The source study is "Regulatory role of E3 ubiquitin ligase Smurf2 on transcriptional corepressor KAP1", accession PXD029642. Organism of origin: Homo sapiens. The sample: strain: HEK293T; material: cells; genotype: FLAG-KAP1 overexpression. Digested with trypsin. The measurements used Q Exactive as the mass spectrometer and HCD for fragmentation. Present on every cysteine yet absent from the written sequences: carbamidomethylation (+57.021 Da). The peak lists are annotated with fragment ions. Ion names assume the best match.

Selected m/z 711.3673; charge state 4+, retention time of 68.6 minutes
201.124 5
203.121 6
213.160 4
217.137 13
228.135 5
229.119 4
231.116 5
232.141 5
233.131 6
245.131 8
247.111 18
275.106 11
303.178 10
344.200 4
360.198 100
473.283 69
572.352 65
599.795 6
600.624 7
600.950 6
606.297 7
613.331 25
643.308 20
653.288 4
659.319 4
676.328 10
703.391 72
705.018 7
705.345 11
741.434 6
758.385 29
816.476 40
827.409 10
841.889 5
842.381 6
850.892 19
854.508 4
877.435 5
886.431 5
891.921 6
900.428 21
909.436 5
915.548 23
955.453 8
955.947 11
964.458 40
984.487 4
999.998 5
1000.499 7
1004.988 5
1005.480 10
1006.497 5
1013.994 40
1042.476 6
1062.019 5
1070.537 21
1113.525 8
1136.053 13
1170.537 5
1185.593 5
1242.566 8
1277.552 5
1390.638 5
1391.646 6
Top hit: none found
Observed mass: 2841.440 Da